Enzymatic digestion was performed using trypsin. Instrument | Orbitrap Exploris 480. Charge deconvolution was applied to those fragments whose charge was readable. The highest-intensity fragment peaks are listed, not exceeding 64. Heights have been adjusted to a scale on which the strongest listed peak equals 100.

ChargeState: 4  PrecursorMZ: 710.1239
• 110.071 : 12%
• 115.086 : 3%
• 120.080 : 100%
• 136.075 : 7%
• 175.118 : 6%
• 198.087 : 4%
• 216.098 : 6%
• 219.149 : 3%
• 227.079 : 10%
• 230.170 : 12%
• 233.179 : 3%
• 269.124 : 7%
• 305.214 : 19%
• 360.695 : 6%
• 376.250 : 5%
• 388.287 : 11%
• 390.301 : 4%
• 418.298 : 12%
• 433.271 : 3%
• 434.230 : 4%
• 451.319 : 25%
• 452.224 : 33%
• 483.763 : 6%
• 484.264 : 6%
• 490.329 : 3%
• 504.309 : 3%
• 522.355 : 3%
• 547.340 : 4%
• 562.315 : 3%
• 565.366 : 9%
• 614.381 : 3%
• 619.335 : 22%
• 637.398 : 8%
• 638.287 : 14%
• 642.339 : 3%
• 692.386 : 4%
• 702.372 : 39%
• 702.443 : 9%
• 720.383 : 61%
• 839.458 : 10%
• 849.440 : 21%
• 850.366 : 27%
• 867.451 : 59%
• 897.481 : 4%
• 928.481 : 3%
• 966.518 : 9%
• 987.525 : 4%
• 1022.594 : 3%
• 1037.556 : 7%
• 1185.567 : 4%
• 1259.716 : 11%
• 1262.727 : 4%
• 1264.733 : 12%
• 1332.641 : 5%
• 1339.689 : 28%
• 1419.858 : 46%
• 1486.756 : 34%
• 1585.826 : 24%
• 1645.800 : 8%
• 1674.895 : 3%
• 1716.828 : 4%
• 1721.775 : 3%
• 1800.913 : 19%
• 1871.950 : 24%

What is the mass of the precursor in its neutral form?
The m/z less the proton mass (1.00728), all multiplied by 4, is 2836.466 Da.

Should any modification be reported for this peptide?
The answer is yes: a TMTpro tag on the N-terminus and a TMTpro tag on K15.

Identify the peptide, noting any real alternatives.
[+304.2071]-AGADTFVAGSAVFGK[+304.2071]PDADGGYR (secure)

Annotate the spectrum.
120.080 = immonium F, 136.075 = immonium Y, 175.118 = y1, 198.087 = int. AGS-H2O, 216.098 = int. AGS, 305.214 = intact tag, 376.250 = b1, 433.271 = b2, 452.224 = y4, 490.329 = int. GK[+304.2071], 504.309 = b3, 619.335 = b4, 637.398 = int. FGK[+304.2071], 638.287 = y6, 692.386 = a5, 702.372 = b5-H2O, 720.383 = b5, 839.458 = a6, 849.440 = b6-H2O, 850.366 = y8, 867.451 = b6, 966.518 = b7, 1037.556 = b8, 1339.689 = y10, 1486.756 = y11, 1585.826 = y12, 1800.913 = y15, 1871.950 = y16

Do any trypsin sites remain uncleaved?
Zero.

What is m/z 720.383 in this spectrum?
m/z 720.383 is identified as b5, representing the first 5 residues (AGADT), charge 1+.